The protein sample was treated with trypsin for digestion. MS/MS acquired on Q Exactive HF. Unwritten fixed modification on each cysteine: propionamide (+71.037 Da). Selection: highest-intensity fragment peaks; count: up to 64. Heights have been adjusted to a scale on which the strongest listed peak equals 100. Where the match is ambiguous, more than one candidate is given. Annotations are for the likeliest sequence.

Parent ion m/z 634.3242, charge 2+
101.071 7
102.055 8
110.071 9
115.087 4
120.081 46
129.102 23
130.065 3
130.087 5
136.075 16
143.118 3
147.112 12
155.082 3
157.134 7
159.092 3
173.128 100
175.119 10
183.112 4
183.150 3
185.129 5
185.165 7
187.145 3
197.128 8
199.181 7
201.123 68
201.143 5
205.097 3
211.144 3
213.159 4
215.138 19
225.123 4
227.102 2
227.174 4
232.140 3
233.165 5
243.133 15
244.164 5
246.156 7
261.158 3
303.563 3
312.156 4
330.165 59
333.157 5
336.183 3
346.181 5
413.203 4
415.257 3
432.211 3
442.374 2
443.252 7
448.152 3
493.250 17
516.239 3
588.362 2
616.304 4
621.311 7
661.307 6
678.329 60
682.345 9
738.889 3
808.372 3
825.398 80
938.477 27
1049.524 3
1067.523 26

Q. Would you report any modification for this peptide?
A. No modifications to list.

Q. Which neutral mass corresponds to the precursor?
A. It is 1266.634 Da, since (m/z − 1.00728) × 2 gives that value.

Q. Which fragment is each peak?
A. 101.071 [imm. Q], 102.055 [imm. E], 120.081 [imm. F], 173.128 [a2], 175.119 [y1], 183.112 [b2-H2O], 201.123 [b2], 205.097 [int. FG], 215.138 [int. IE-CO], 225.123 [int. IE-H2O], 232.140 [y2], 233.165 [int. IF-CO], 243.133 [int. IE], 261.158 [int. IF], 312.156 [b3-H2O], 330.165 [b3], 333.157 [int. FGQ], 346.181 [y3], 413.203 [y7++], 415.257 [a4], 443.252 [b4], 493.250 [y4], 621.311 [y5], 661.307 [y6-NH3], 678.329 [y6], 808.372 [y7-NH3], 825.398 [y7], 938.477 [y8], 1049.524 [y9-H2O], 1067.523 [y9]

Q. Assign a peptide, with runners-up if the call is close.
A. SIEIFGQFNGR, 0.99

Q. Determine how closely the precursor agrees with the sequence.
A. Error in ppm: -1.4 (calculated m/z 634.3251).

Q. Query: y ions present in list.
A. y1, y2, y3, y4, y5, y6, y7, y8 and y9.